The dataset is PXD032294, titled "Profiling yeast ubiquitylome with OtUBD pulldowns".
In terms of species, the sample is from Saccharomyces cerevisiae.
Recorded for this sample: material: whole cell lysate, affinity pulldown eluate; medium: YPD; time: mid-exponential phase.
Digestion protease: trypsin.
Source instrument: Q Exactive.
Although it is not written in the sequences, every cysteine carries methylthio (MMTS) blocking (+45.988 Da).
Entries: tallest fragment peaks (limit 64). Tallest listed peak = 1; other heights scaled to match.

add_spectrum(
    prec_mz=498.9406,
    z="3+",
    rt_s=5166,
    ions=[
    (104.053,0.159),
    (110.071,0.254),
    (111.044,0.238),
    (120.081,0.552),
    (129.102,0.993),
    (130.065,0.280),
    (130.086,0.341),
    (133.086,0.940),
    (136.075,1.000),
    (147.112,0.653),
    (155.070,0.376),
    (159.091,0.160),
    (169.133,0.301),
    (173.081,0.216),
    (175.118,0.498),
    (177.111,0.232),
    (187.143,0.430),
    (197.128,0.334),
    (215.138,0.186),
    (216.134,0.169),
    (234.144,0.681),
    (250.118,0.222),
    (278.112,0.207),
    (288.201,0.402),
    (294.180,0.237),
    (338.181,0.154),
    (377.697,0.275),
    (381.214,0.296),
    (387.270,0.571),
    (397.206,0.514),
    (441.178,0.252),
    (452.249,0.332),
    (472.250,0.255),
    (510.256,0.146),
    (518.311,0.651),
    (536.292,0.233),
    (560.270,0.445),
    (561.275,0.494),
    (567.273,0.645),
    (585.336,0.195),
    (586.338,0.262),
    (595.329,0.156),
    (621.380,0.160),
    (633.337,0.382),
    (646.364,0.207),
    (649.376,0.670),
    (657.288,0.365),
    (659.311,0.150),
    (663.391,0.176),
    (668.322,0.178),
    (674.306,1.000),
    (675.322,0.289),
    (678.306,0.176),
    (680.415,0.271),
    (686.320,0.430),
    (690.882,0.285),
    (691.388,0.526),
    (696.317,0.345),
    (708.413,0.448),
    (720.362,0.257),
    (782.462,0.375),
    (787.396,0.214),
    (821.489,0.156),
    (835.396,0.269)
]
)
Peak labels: y1 at 147.112; y2 at 234.144; y3 at 397.206; y4 at 560.270; y5 at 674.306; y6 at 787.396; y12^2+ at 690.882; b6 at 595.329; b7 at 708.413; b8 at 821.489; y1-H2O at 129.102; y1-NH3 at 130.086; y2-H2O at 216.134; y5-NH3 at 657.288; b7-NH3 at 691.388; a7 at 680.415; NYY internal at 441.178; imm(Y) at 136.075
Top candidate: NGLRPGLINYYSK
Probability: 99%
Other candidates: n/a
Mods: none
Chemical formula: C68H107N19O19
Calculated monoisotopic mass: 1493.7991 Da
Precursor mass error: +0.6 ppm
Bonds covered: 8 of 12
Protein match: Protein YIP5 (YIP5, P53108)
Residues: 87-99
Protein's organism: Saccharomyces cerevisiae
Measured neutral mass: 1493.800 Da